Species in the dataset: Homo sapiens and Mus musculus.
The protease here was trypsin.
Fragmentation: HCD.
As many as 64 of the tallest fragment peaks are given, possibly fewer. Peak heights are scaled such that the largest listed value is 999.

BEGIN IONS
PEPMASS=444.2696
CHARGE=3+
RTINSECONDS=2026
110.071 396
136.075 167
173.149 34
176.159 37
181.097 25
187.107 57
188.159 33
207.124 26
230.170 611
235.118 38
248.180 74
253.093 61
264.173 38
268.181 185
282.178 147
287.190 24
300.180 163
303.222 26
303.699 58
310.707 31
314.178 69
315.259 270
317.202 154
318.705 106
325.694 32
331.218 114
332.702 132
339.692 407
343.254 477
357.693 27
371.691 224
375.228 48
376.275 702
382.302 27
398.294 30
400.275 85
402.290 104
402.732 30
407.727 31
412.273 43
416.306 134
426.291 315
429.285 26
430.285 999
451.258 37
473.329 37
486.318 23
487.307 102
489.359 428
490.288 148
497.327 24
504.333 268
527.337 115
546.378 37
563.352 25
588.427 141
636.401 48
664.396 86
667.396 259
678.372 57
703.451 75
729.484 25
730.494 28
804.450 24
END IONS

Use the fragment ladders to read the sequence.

The precursor m/z of 444.2696 at charge 3+ translates to a neutral mass of 1329.787 Da.

From a start of water plus a proton (19.018), the y ions read from the C-terminal end:
y1 376.275: +357.257 = K(+229.16)
y2 504.333: +128.058 = Q
y3 667.396: +163.063 = Y
y4 804.450: +137.054 = H
Gap from the last y ion to MH+: 526.34 = a gap of unknown composition

Here is the b series, read from the N-terminus and starting from a proton (1.007):
b1 317.202: +316.195 = S with the terminal +229.16
b2 430.285: +113.083 = L/I
b3 527.337: +97.052 = P
b4 664.396: +137.059 = H
The gap from the last b ion to the whole peptide (MH+, less water) is 648.39, which corresponds to a gap of unknown composition

[+229.1629]-SLPHYQK[+229.1629] matches; calculated mass 1329.781 Da. Note that the steps do not separate L from I.

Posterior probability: 0.99
Assigned peaks:
m/z 110.071: H immonium
m/z 136.075: Y immonium
m/z 207.124: internal PH-CO
m/z 230.170: cleaved tag
m/z 235.118: internal PH
m/z 317.202: b1
m/z 332.702: b4++
m/z 376.275: y1
m/z 402.290: a2
m/z 402.732: y4++
m/z 412.273: b2-H2O
m/z 430.285: b2
m/z 451.258: y5++
m/z 487.307: y2-NH3
m/z 504.333: y2
m/z 527.337: b3
m/z 636.401: a4
m/z 664.396: b4
m/z 667.396: y3
m/z 804.450: y4